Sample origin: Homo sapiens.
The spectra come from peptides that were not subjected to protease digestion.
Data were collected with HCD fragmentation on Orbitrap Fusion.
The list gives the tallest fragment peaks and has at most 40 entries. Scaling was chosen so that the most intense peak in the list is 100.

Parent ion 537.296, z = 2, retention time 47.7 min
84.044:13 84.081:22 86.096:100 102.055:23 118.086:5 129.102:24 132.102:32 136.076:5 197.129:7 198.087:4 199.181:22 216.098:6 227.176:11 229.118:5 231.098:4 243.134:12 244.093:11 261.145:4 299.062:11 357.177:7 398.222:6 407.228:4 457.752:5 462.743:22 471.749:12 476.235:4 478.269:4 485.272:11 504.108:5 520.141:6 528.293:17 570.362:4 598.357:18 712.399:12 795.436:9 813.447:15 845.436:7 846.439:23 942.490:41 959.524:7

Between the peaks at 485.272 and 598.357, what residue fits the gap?
The observed gap, 113.085, agrees with the residue mass of leucine or isoleucine (L/I), 113.084.

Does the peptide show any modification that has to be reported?
The answer is no.

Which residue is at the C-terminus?
Leucine or isoleucine, L/I.

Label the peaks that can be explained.
132.102: y1 +I, 261.145: y2 +E, 476.235: y4 +NT, 485.272: b4, 598.357: b5 +I, 712.399: b6 +N, 813.447: b7 +T, 407.228: b7(2+), 942.490: b8 +E, 471.749: b8(2+), 243.134: y2-H2O, 795.436: b7-H2O, 398.222: b7-H2O(2+), 462.743: b8-H2O(2+), 570.362: a5, 528.293: precursor-H2O(2+), 198.087: int(NT-H2O), 216.098: int(NT), 231.098: int(TE), 244.093: int(NE), 357.177: int(INE), 84.044: Imm-E-H2O, 84.081: Imm-K-NH3, 86.096: Imm-L/I, 102.055: Imm-E

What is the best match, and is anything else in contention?
KINEINTEI
Posterior probability: 99%

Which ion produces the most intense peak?
m/z 86.096 is Imm-L/I: the immonium ion of leucine or isoleucine.

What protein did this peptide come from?
Intraflagellar transport protein 81 homolog (IFT81, Q8WYA0), residues 315 to 323.